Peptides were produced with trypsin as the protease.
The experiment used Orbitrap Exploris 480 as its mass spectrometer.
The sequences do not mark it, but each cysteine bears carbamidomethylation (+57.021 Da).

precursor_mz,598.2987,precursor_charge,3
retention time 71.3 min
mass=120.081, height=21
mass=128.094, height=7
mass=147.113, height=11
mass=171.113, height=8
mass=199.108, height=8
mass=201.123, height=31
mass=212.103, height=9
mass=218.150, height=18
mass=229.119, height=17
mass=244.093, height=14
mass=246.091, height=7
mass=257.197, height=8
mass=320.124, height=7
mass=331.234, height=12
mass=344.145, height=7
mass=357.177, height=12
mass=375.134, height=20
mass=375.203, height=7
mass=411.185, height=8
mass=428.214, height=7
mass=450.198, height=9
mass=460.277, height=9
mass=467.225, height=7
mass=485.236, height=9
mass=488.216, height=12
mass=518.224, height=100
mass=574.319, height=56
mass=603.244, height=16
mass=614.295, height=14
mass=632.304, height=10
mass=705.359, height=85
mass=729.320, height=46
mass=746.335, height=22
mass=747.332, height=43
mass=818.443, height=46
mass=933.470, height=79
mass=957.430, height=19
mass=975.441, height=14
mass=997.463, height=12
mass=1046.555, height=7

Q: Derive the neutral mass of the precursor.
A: The expression (m/z − 1.00728) × 3 evaluates to 1791.874 Da.

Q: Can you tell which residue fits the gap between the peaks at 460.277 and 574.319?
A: Peak-to-peak difference 114.042; matches asparagine (N), residue mass 114.043.

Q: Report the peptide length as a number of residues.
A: The peptide has 16 residues.

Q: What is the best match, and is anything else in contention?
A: QTPTGFDIDLMNEIAK, almost certain

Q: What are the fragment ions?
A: internal-PTGFD 518.224; y(6) 705.359; y(8) 933.470; y(5) 574.319; y(7) 818.443; b(7)-H2O 729.320; b(7) 747.332; y(2)-NH3 201.123; imm. F 120.081; internal-MNE 375.134; b(9)-H2O 957.430; y(2) 218.150; internal-DI 229.119; b(6)-H2O 614.295; b(9) 975.441; internal-NE 244.093; internal-LMNE 488.216; y(3) 331.234; internal-NEI 357.177; y(1) 147.113; b(6) 632.304; b(5) 485.236; b(2)-H2O 212.103; y(4) 460.277; b(4)-NH3 411.185; internal-TP 199.108; internal-TP-CO 171.113; b(5)-H2O 467.225; b(4) 428.214; internal-MN 246.091; y(9) 1046.555; internal-DID 344.145; internal-GFD 320.124

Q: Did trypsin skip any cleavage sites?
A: Zero.

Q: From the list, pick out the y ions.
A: y1, y2, y3, y4, y5, y6, y7, y8 and y9.

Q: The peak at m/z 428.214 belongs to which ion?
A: The peak at m/z 428.214 is assigned to b(4), which represents the first 4 residues (QTPT), charge 1+.

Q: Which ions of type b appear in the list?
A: b4, b5, b6, b7 and b9.